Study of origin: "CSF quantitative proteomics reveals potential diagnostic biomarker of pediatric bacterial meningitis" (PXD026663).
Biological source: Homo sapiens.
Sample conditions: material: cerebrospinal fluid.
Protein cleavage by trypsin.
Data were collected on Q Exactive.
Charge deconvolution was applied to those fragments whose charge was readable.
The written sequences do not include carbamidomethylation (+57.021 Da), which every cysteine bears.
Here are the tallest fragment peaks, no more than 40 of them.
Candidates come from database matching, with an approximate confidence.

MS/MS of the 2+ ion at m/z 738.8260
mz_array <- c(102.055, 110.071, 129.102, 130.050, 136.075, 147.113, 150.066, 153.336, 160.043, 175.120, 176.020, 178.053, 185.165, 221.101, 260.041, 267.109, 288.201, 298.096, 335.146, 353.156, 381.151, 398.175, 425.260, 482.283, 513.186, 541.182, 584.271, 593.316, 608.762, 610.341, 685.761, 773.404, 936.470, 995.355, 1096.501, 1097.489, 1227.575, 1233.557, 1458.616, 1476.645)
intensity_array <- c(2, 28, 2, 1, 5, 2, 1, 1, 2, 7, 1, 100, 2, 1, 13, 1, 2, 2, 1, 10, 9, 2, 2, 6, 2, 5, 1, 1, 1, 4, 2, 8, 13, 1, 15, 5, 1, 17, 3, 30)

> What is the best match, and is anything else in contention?
GGEHCYYQGHIR (0.99)

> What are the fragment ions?
Imm-E (102.055); Imm-H (110.071); Imm-Y (136.075); y1 (175.120); y2 (288.201); a4 (353.156); b4 (381.151); y3 (425.260); y4 (482.283); a5 (513.186); b5 (541.182); y5-NH3 (593.316); y9-NH3++ (608.762); y5 (610.341); y6 (773.404); y7 (936.470); y8 (1096.501); y9 (1233.557); prec (1476.645)

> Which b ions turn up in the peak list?
b4 and b5.

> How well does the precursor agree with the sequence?
Expected m/z 738.8255; deviation +0.7 ppm.

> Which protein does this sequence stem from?
Disintegrin and metalloproteinase domain-containing protein 22 (ADAM22, Q9P0K1), residues 131 to 142.